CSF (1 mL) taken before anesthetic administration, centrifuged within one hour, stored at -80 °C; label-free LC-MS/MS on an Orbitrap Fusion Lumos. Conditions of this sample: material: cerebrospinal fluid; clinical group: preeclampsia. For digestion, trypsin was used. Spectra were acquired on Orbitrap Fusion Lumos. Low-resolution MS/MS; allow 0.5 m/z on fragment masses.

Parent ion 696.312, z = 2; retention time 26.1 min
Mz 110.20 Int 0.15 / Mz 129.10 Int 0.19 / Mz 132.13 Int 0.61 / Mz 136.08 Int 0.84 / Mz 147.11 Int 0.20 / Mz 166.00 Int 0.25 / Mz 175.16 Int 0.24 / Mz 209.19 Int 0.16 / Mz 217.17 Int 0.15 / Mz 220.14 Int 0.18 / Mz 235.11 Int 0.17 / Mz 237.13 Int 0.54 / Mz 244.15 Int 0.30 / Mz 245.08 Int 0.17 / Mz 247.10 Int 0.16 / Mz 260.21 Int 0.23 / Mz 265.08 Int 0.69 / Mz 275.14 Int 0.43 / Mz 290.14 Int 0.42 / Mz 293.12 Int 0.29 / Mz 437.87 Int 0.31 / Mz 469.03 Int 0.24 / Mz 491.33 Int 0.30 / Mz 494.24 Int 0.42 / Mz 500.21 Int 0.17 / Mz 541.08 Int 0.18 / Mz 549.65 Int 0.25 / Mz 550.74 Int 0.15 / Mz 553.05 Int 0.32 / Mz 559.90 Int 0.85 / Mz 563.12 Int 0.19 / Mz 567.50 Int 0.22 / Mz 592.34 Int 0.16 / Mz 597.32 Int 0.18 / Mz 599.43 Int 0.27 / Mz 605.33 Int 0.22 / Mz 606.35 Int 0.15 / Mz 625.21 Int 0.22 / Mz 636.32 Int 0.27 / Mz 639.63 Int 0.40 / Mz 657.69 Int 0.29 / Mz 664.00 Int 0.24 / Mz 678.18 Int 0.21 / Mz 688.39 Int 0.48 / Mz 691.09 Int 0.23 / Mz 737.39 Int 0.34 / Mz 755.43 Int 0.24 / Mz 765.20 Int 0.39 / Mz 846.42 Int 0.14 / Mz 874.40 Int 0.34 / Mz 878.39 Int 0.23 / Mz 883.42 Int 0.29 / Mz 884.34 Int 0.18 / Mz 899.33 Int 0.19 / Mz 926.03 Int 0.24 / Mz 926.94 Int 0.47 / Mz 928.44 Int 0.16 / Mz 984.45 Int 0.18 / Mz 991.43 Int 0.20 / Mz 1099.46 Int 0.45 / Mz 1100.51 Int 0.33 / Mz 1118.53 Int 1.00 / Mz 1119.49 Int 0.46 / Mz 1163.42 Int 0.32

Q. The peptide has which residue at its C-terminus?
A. K (lysine).

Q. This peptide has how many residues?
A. Its length is 12 residues.

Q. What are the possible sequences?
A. YEDTGAYTC(+57.02)IAK
Probability correct: 99%

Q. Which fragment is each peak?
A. 129.10 y1-H2O | 147.11 y1 | 265.08 a2 | 275.14 b2-H2O | 293.12 b2 | 491.33 y4 | 592.34 y5 | 755.43 y6 | 883.42 y8 | 884.34 y8 13C | 984.45 y9 | 1099.46 y10 | 1100.51 y10 13C

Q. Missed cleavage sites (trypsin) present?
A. No site was missed.